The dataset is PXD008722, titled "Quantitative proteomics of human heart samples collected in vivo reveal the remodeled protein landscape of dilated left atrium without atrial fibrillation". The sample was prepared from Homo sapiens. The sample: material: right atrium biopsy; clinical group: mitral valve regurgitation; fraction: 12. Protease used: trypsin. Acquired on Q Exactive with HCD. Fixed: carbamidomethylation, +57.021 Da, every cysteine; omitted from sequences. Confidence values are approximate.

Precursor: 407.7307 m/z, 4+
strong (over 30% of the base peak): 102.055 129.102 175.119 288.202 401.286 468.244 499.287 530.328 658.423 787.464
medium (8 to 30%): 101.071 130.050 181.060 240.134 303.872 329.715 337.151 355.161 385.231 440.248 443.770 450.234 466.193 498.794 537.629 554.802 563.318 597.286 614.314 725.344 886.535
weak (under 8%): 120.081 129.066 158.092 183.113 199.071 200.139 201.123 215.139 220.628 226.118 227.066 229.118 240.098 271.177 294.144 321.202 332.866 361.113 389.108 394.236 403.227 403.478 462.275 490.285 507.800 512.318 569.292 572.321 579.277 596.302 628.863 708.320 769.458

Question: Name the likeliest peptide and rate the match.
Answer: GADKIEGAIDIREIK
Estimated probability: 99%

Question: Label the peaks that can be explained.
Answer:
mz,ion
658.42,y5
329.72,y5 2+
886.54,y7
443.77,y7 2+
507.80,y9 2+
572.32,y10 2+
628.86,y11 2+
462.28,y12 3+
129.07,b2
614.31,b6
129.10,y1-H2O
321.20,y5-NH3 2+
498.79,y9-H2O 2+
499.29,y9-NH3 2+
563.32,y10-H2O 2+
355.16,b4-NH3
468.24,b5-NH3
596.30,b6-H2O
597.29,b6-NH3
725.34,b8-NH3
101.07,a2
403.23,precursor-H2O 4+
512.32,int(IREI)
102.06,imm(E)
403.48,precursor-H2O 4+ isotope